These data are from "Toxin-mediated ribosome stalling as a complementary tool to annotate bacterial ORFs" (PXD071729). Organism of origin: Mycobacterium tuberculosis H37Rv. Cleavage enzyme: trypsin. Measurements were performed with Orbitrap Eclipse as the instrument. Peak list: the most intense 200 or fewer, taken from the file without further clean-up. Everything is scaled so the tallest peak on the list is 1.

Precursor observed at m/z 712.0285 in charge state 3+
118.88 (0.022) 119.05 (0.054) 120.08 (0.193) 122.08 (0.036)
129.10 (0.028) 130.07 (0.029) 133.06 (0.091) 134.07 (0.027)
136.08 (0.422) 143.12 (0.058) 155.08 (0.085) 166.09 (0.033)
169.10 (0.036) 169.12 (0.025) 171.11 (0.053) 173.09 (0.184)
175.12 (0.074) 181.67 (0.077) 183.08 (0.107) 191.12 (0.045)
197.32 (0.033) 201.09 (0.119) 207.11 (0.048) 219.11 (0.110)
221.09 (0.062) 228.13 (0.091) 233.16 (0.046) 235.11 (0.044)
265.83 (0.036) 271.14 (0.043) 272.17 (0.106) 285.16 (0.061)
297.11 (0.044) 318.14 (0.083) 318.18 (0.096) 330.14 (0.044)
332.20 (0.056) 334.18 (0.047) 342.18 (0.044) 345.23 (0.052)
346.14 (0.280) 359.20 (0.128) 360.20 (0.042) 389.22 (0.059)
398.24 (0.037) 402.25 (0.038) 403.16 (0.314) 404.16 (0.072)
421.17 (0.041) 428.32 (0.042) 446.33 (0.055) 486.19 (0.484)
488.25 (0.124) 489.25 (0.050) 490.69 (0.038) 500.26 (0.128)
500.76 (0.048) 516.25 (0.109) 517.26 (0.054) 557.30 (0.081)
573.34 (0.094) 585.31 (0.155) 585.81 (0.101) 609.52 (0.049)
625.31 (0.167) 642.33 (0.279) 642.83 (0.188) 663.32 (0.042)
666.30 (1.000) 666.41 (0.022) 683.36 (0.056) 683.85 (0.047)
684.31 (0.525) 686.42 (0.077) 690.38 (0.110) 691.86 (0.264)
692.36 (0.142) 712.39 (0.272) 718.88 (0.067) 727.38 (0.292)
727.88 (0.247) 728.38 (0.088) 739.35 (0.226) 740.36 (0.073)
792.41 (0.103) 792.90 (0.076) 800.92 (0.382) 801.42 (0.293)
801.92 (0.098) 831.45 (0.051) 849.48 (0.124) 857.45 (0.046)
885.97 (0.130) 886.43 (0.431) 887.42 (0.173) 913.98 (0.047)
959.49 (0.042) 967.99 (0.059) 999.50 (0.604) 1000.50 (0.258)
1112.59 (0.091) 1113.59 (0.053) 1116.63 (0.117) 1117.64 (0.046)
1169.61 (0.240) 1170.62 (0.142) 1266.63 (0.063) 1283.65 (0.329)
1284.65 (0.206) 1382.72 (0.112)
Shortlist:
- EAYGLFAVNGILFNHESPR (confidence 99%)
Mods: none; Calculated monoisotopic mass: 2133.0643 Da; Backbone bonds with an ion: 17 of 18; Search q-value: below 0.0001; Source protein: GDP-mannose 4,6-dehydratase (gmdA, P71790); Position in protein: 169-187; Protein's organism: Mycobacterium tuberculosis; Measured neutral mass: 2133.064 Da
Fragment annotation: immonium F = 120.08 | immonium Y = 136.08 | int GL-CO = 143.12 | int GL = 171.11 | a2 = 173.09 | y1 = 175.12 | b2-H2O = 183.08 | int FA-CO = 191.12 | b2 = 201.09 | int AY-CO = 207.11 | int FA = 219.11 | int YG = 221.09 | int AY = 235.11 | int VNG = 271.14 | y2 = 272.17 | int AVN = 285.16 | int GLF = 318.18 | int LFA = 332.20 | int YGL = 334.18 | y3-NH3 = 342.18 | b3-H2O = 346.14 | y3 = 359.20 | int GLFA = 389.22 | int NGIL = 398.24 | b4-H2O = 403.16 | b4-H2O iso1 = 404.16 | b4 = 421.17 | y4 = 488.25 | y8++ = 500.26 | y8++ iso1 = 500.76 | b5-H2O = 516.25 | y10++ = 585.31 | y10++ iso1 = 585.81 | y5 = 625.31 | y11++ = 642.33 | y11++ iso1 = 642.83 | b6-H2O = 663.32 | y12-NH3++ = 683.36 | y12++ = 691.86 | y12++ iso1 = 692.36 | y13-NH3++ = 718.88 | y13++ = 727.38 | y13++ iso1 = 727.88 | y13++ iso2 = 728.38 | y6 = 739.35 | y6 iso1 = 740.36 | y14-NH3++ = 792.41 | y14-NH3++ iso1 = 792.90 | y14++ = 800.92 | y14++ iso1 = 801.42 | y14++ iso2 = 801.92 | y15++ = 857.45 | y16++ = 885.97 | y7 = 886.43 | y8 = 999.50 | y8 iso1 = 1000.50 | y9 = 1112.59 | y9 iso1 = 1113.59 | y10 = 1169.61 | y10 iso1 = 1170.62 | y11-NH3 = 1266.63 | y11 = 1283.65 | y11 iso1 = 1284.65 | y12 = 1382.72